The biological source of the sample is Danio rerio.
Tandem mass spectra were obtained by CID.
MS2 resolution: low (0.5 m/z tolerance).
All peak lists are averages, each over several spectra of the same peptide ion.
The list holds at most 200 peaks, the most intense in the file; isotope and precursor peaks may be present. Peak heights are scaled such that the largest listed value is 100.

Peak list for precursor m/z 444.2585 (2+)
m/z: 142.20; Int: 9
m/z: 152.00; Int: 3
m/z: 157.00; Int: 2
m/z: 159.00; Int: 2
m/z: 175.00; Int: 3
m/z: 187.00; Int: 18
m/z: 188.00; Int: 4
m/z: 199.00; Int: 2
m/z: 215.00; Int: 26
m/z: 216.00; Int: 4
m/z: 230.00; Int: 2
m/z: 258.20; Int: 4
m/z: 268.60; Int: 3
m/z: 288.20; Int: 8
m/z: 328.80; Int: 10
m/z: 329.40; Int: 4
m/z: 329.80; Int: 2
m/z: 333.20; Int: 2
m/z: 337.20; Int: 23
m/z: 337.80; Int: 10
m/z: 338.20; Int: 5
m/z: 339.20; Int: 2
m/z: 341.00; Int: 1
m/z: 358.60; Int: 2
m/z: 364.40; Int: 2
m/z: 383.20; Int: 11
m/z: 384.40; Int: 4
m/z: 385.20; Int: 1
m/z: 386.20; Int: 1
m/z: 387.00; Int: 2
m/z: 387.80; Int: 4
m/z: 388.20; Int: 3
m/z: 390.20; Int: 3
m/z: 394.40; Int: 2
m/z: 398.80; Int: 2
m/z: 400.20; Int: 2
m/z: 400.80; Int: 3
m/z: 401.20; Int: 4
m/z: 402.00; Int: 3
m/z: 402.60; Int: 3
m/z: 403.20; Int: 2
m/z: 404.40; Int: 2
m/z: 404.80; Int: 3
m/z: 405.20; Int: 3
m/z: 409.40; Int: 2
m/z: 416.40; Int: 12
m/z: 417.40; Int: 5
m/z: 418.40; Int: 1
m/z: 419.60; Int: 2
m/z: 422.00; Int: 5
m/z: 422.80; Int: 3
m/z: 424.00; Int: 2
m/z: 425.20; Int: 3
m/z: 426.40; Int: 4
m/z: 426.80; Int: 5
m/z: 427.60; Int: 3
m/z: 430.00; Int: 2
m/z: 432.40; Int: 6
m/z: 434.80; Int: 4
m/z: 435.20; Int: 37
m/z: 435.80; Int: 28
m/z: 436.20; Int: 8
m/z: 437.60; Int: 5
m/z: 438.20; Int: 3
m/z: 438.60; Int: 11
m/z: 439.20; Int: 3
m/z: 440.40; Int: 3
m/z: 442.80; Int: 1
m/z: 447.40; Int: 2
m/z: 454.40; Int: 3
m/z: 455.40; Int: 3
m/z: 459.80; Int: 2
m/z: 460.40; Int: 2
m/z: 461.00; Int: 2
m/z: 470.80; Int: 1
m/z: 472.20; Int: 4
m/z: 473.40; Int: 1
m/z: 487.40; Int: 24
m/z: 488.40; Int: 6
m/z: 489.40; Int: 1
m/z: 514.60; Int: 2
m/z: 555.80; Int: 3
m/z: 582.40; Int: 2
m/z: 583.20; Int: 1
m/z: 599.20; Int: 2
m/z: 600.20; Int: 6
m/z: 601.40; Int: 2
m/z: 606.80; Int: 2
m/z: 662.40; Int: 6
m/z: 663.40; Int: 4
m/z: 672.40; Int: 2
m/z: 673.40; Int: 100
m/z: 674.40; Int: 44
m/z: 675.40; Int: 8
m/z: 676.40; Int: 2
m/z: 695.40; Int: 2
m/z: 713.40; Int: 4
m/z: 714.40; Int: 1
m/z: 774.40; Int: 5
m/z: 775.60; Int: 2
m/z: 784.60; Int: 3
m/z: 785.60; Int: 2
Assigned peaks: 159.00 = Imm-W, 175.00 = y1, 187.00 = a2, 215.00 = b2, 288.20 = y2, 337.20 = y5++, 383.20 = b3-H2O, 384.40 = b3-H2O M+1, 401.20 = b3, 416.40 = y3, 435.20 = parent-H2O++, 472.20 = b4, 473.40 = b4 M+1, 487.40 = y4, 488.40 = y4 M+1, 582.40 = b5-H2O, 600.20 = b5, 673.40 = y5, 674.40 = y5 M+1, 713.40 = b6, 714.40 = b6 M+1, 774.40 = y6, 775.60 = y6 M+1
Suggested sequence: ITWAQIR (almost certain)
Mods: none | Elemental formula: C41H66N12O10 | Share of listed intensity explained: 56% | Order not shown by the fragments: none